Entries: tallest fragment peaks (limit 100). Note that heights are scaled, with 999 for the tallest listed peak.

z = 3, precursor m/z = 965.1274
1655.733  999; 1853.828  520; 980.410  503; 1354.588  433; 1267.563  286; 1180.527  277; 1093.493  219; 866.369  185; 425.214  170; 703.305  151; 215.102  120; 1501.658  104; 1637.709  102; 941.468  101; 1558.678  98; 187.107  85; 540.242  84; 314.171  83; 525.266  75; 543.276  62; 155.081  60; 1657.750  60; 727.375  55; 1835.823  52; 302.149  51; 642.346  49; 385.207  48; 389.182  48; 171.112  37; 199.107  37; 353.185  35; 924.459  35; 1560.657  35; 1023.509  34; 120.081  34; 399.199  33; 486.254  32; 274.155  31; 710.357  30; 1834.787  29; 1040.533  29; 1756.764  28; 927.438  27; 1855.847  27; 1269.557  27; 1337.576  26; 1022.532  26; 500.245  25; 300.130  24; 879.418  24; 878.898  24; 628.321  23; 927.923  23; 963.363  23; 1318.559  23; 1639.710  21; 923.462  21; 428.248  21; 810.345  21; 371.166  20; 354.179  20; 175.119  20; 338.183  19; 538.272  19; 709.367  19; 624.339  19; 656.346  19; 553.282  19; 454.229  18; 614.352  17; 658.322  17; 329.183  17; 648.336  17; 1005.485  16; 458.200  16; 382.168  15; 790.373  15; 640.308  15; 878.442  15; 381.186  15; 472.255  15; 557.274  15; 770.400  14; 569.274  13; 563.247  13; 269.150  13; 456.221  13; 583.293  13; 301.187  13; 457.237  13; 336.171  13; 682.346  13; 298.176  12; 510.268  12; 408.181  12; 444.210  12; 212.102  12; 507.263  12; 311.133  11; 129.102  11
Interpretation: DVVATGVQNGVPTPGFSSSINYYDSYR (0.99)
Modifications: none | Formula: C128H189N33O44 | Error: +1.3 ppm | Explained intensity: 83% | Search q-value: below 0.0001 | Protein match: 6-phosphogluconate dehydrogenase, decarboxylating (gnd, Q931R3) | Location: 405-431 | Taxon: Staphylococcus aureus | Observed mass: 2892.360 Da | Residues the ladder does not order: D1-V2, N9-G10
Fragment ions:
120.081 → F immonium
155.081 → internal PG
171.112 → internal VA
175.119 → y1
187.107 → a2
199.107 → internal PT
215.102 → b2
298.176 → internal VPT
300.130 → internal QNG
302.149 → internal PGF
314.171 → b3
329.183 → internal VATG
338.183 → y2
385.207 → b4
389.182 → internal PGFS
399.199 → internal GVQN
425.214 → y3
486.254 → b5
525.266 → b6-H2O
540.242 → y4
543.276 → b6
563.247 → internal PGFSSS
614.352 → a7
624.339 → b7-H2O
642.346 → b7
703.305 → y5
770.400 → b8
866.369 → y6
878.898 → y15^2+
923.462 → b10-H2O
941.468 → b10
980.410 → y7
1022.532 → b11-H2O
1023.509 → b11-NH3
1040.533 → b11
1093.493 → y8
1180.527 → y9
1267.563 → y10
1337.576 → y11-NH3
1354.588 → y11
1501.658 → y12
1558.678 → y13
1637.709 → y14-H2O
1655.733 → y14
1756.764 → y15
1835.823 → y16-H2O
1853.828 → y16

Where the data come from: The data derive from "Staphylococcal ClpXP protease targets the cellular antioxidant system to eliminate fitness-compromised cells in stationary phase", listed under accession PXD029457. The biological material was derived from Staphylococcus aureus. Digest: trypsin. Analysis was carried out on Orbitrap Fusion Lumos.